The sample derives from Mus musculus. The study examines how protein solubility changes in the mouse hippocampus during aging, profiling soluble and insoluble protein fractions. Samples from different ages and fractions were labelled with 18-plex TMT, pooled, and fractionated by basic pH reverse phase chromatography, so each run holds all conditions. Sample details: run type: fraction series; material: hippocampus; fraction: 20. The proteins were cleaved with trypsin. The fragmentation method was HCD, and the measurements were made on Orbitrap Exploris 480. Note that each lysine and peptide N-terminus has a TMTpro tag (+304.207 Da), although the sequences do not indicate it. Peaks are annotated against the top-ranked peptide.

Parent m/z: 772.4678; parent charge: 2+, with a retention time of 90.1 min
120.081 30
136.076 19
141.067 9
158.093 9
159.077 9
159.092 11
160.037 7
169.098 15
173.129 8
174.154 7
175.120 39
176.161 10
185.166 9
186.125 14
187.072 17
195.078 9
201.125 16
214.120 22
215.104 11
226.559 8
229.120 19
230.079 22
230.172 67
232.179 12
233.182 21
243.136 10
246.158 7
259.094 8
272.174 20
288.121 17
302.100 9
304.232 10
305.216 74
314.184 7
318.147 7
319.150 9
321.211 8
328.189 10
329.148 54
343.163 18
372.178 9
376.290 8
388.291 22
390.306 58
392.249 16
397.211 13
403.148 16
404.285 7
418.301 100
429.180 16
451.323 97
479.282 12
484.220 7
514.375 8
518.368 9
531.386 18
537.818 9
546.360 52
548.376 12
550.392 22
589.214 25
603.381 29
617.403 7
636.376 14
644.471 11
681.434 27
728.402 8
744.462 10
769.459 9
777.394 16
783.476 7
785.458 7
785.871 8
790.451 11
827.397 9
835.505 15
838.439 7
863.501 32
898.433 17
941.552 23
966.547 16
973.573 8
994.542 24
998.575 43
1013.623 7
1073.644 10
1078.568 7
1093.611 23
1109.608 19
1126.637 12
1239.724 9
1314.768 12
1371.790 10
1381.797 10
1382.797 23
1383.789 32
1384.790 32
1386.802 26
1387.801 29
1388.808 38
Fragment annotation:
451.323 y1
550.392 y2
681.434 y3
941.552 y5
998.575 y6
1126.637 y7
418.301 b1
546.360 b2
603.381 b3
863.501 b5
994.542 b6
1093.611 b7
1109.608 y7-NH3
390.306 a1
518.368 a2
835.505 a5
966.547 a6
318.147 internal GPY
136.076 imm Y
305.216 whole tag
Sequence: LQGPYMVK, 98%
PTMs: only the fixed ones | Elemental formula: C59[13C]14H120N12[15N]4O17S | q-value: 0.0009 | Residues the ladder does not order: P4-Y5